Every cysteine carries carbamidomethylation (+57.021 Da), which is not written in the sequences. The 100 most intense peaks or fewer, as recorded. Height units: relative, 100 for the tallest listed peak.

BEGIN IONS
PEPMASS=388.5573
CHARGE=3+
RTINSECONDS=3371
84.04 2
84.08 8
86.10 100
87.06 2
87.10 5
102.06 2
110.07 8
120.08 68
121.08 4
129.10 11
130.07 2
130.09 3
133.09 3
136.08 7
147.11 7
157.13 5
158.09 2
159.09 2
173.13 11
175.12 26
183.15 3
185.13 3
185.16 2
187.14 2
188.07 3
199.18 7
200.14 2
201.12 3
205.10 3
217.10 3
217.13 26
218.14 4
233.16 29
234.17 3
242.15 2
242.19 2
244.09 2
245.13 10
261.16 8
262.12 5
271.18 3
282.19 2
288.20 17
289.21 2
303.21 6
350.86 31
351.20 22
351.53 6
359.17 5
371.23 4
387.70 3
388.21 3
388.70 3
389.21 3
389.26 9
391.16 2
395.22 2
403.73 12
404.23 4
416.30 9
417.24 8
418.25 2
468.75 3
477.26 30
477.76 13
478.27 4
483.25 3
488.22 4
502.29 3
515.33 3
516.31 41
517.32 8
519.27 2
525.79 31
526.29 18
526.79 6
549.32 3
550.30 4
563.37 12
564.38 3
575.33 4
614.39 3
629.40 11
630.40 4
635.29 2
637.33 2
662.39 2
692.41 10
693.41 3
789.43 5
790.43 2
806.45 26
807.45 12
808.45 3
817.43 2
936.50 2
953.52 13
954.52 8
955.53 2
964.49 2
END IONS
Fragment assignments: 175.12 -> y1, 303.21 -> y2, 416.30 -> y3, 563.37 -> y4, 282.19 -> y4^2, 692.41 -> y5, 806.45 -> y6, 403.73 -> y6^2, 953.52 -> y7, 477.26 -> y7^2, 525.79 -> y8^2, 350.86 -> y8^3, 158.09 -> y1-17, 200.14 -> y3-17^2, 789.43 -> y6-17, 395.22 -> y6-17^2, 936.50 -> y7-17, 468.75 -> y7-17^2, 183.15 -> a2, 217.13 -> internal PF-28, 233.16 -> internal FL-28, 242.19 -> internal LK, 244.09 -> internal NE, 245.13 -> internal PF, 261.16 -> internal FL, 262.12 -> internal FN, 359.17 -> internal PFN, 488.22 -> internal PFNE, 84.04 -> Imm-E-18, 84.08 -> Imm-K-17, 86.10 -> Imm-L/I, 87.06 -> Imm-N, 102.06 -> Imm-E, 120.08 -> Imm-F, 87.10 -> Imm-L/I+i, 121.08 -> Imm-F+i, 218.14 -> internal PF-28+i, 234.17 -> internal FL-28+i, 351.20 -> y8^3+i, 351.53 -> y8^3+2i, 404.23 -> y6^2+i, 477.76 -> y7^2+i, 478.27 -> y7^2+2i, 526.29 -> y8^2+i, 526.79 -> y8^2+2i, 693.41 -> y5+i, 790.43 -> y6-17+i, 807.45 -> y6+i, 808.45 -> y6+2i, 954.52 -> y7+i, 955.53 -> y7+2i
Best hit: IPFNEFLKR - confident, 99%
PTMs: none | Chemical formula: C56H86N14O13 | Calculated mass: 1162.6499 Da | Observed mass: 1162.650 Da | Stretches of unproven order: none

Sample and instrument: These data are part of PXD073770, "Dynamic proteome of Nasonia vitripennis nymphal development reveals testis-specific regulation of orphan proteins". The sample was obtained from Nasonia vitripennis. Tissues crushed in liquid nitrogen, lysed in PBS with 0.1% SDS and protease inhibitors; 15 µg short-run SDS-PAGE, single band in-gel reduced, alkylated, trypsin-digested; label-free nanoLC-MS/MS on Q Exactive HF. Peptides were generated by digestion with trypsin. Spectrometer: Q Exactive HF.